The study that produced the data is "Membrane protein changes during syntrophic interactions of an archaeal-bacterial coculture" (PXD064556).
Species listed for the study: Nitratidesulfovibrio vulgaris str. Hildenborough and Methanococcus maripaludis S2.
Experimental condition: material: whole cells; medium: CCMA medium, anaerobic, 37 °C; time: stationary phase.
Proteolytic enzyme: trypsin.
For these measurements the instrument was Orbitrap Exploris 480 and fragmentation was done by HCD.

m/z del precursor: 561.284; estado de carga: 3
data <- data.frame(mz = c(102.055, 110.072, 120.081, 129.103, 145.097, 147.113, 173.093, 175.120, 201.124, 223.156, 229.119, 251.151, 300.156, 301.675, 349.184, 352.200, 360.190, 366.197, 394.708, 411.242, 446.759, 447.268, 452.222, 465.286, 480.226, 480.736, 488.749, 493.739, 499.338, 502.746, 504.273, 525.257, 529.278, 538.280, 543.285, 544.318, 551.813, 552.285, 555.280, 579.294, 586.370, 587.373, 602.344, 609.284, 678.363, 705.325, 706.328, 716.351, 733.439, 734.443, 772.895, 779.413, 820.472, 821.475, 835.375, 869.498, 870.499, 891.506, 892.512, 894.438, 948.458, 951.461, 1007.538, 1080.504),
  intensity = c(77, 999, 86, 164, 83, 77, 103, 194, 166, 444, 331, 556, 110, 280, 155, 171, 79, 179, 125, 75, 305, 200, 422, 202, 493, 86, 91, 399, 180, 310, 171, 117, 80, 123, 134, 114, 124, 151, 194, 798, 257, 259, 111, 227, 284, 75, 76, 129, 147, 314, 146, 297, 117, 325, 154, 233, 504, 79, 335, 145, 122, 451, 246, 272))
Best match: HLTIHEGDTVVMSSR (almost certain)
Theoretical neutral mass: 1680.8254 Da
Matched intensity: 58%
Backbone bonds with an ion: 13 of 14
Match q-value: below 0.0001
Protein: Ribonuclease J (rnj, Q72DQ3)
Protein positions: 320-334
Protein's organism: Nitratidesulfovibrio vulgaris
Stretches of unproven order: none
Peak assignments:
102.055: immonium E
110.072: immonium H
175.120: y1
201.124: internal TV
223.156: a2
251.151: b2
301.675: b5²⁺
349.184: y3
352.200: b3
366.197: b6²⁺
394.708: b7²⁺
452.222: b8²⁺
465.286: b4
480.226: y4
493.739: b9-H2O²⁺
502.746: b9²⁺
552.285: b10²⁺
555.280: prec-H2O³⁺
579.294: y5
602.344: b5
609.284: y11²⁺
678.363: y6
716.351: y13²⁺
772.895: y14²⁺
779.413: y7
894.438: y8
951.461: y9
1080.504: y10
Likely also present: LDASFSPVRK [z=2] - y1 147.113, b2 229.119, b3 300.156, y4 499.338, y5 586.370, y6 733.439, y7 820.472, y8 891.506